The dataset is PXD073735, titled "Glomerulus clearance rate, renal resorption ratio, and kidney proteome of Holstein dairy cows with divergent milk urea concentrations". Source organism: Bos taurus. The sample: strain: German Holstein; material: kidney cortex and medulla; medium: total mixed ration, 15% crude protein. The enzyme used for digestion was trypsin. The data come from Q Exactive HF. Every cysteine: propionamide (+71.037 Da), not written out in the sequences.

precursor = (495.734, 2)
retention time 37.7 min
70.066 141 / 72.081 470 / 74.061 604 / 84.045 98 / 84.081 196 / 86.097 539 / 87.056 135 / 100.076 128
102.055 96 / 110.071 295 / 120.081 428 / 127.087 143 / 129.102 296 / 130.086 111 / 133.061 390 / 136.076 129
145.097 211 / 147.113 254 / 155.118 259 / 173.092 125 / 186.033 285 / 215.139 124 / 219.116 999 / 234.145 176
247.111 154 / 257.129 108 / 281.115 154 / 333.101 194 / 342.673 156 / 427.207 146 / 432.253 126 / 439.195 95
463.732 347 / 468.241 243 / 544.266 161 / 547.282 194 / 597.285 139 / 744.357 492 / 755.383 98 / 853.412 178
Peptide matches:
1) M(+15.99)VFESFSK, probability 99%
Modified residues: oxidation on M1; Elemental formula: C45H67N9O14S; Calculated monoisotopic mass: 989.4528 Da; Bonds covered: 5 of 7; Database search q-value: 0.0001; Organism: Bos taurus; Measured neutral mass: 989.453 Da; Order not fixed by the main ion series: M1-V2, S5-F6
What each peak is: 219.116 a2; 744.357 y6; 72.081 imm(V); 120.081 imm(F); 463.732 precursor-CH4SO++; 129.102 y1-H2O; 147.113 y1; 468.241 y4; 84.081 imm(K-NH3); 234.145 y2; 247.111 b2; 597.285 y5; 130.086 y1-NH3; 84.045 imm(E-H2O); 102.055 imm(E)